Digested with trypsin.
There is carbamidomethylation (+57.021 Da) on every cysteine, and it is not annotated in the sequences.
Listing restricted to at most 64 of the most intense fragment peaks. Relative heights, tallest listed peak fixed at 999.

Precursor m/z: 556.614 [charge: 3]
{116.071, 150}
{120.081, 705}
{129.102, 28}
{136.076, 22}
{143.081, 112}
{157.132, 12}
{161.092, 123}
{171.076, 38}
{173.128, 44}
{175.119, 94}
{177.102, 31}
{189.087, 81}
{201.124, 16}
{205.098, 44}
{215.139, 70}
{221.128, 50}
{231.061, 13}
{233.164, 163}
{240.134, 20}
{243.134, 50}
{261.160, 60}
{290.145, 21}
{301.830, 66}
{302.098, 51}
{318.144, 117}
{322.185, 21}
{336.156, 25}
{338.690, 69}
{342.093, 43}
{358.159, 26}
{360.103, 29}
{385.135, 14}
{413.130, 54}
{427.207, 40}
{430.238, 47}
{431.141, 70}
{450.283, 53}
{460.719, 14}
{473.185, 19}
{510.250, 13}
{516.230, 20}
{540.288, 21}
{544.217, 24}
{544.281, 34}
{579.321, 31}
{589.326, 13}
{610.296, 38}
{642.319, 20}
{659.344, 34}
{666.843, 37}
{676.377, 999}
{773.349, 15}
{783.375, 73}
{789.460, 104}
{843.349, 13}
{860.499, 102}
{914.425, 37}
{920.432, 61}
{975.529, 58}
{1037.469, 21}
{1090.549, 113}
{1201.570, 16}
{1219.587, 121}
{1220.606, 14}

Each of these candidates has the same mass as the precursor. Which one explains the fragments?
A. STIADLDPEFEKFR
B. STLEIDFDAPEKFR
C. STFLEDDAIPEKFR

Option C, STFLEDDAIPEKFR. Matched b and y ions per candidate: 5 for A, 7 for B and 15 for C.

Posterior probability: 0.99
Fragment ions: 676.377 -> y5; 120.081 -> Imm-F; 233.164 -> int(FL-CO); 161.092 -> a2; 1219.587 -> y10; 318.144 -> b3-H2O; 1090.549 -> y9; 789.460 -> y6; 860.499 -> y7; 175.119 -> y1; 189.087 -> b2; 431.141 -> int(EDDA); 215.139 -> int(LE-CO); 338.690 -> y5^2; 261.160 -> int(FL); 975.529 -> y8; 450.283 -> y3; 302.098 -> int(DDA); 243.134 -> int(LE); 342.093 -> int(EDD-H2O); 610.296 -> y10^2; 171.076 -> b2-H2O; 666.843 -> y11^2; 659.344 -> y5-NH3; 579.321 -> y4; 360.103 -> int(EDD); 358.159 -> int(LED); 336.156 -> b3; 322.185 -> y2; 473.185 -> int(LEDD); 1201.570 -> y10-H2O; 231.061 -> int(DD)